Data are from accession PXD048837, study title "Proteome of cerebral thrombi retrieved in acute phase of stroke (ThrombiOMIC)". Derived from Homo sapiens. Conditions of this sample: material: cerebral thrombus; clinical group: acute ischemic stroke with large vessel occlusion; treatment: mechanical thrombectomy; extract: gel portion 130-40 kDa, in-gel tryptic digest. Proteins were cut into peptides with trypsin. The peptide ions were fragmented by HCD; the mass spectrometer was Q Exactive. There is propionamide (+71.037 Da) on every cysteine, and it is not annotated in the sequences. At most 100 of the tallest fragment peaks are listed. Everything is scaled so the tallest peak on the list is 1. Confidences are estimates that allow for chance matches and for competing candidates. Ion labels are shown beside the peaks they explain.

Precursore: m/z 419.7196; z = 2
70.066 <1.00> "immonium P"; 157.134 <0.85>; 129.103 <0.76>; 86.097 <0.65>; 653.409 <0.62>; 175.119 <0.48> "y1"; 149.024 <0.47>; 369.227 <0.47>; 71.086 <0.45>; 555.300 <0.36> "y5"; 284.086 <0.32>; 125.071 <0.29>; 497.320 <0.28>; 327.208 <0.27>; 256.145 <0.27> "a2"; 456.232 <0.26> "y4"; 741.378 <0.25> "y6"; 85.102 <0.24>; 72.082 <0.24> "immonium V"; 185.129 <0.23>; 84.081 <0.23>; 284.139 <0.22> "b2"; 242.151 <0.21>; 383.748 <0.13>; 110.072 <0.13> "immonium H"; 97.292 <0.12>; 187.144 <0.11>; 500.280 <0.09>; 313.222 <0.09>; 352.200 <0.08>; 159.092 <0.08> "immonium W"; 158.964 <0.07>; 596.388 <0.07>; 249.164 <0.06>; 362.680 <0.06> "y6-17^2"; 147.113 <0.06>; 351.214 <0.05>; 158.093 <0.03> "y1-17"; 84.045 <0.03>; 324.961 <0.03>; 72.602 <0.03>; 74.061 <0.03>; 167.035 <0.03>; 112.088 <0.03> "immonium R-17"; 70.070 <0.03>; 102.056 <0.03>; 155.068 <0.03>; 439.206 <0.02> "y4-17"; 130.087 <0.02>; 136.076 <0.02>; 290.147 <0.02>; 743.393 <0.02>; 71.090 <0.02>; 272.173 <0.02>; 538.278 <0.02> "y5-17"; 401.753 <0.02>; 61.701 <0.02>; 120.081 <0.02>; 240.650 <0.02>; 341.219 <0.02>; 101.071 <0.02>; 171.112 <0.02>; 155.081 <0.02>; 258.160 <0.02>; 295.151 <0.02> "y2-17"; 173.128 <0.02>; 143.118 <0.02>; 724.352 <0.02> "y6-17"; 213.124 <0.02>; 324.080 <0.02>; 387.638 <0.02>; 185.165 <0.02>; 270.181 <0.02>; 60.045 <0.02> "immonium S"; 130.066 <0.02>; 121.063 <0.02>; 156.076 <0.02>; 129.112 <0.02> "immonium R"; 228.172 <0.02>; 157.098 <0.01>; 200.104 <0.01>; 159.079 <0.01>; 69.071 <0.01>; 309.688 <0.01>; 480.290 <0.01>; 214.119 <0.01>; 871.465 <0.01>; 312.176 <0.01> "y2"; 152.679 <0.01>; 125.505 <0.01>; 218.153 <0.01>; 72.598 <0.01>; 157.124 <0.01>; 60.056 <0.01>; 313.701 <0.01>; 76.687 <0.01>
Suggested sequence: PWVSGHR
Match probability: 95%
PTMs: none; Chemical formula: C38H55N13O9; Monoisotopic mass: 837.4246 Da; Precursor error: +0.1 ppm; Bonds covered: 5 of 6; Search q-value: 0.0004; Protein: Coagulation factor XIII A chain (F13A1, P00488); Protein positions: 698-704; Protein's organism: Homo sapiens; Precursor neutral mass: 837.425 Da; Order taken from the database: S4-G5